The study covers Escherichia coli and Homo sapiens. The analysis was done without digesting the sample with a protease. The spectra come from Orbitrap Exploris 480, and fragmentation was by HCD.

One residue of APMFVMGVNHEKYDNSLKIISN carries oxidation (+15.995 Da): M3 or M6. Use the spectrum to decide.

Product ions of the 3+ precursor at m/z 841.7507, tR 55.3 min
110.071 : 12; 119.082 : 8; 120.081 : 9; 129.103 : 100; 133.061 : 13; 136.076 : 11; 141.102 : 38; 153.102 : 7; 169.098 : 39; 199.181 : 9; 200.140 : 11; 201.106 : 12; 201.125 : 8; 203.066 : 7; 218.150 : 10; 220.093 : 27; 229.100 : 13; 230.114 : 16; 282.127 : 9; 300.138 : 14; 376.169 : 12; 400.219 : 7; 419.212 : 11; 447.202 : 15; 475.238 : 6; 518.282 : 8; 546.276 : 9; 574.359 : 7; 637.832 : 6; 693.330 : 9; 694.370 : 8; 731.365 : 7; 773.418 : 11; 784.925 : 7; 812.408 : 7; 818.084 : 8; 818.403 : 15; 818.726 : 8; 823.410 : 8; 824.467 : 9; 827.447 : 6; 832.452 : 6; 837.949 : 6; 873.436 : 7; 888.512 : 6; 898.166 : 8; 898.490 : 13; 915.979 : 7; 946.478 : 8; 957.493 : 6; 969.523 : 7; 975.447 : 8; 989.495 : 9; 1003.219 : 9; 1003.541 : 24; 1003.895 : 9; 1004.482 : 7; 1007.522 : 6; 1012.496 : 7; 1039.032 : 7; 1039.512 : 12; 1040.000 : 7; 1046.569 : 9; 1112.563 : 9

The peptide is APMFVM(ox)GVNHEKYDNSLKIISN; the site is M6. Checked against b3 at 300.138, b4 at 447.202 and y17++ at 989.495: M6 fits, no fit for M3.

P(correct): 99%
Fragment ions:
mz,ion
133.061,y1
220.093,y2
574.359,y5
888.512,y8
1003.541,y9
915.979,y16++
989.495,y17++
1039.032,y18++
1112.563,y19++
169.098,b2
300.138,b3
447.202,b4
546.276,b5
975.447,b17++
1039.512,b18++
203.066,y2-NH3
957.493,y17-CH4SO++
282.127,b3-H2O
141.102,a2
419.212,a4
518.282,a5
376.169,int PMF
475.238,int PMFV
110.071,imm(H)
120.081,imm(F)
136.076,imm(Y)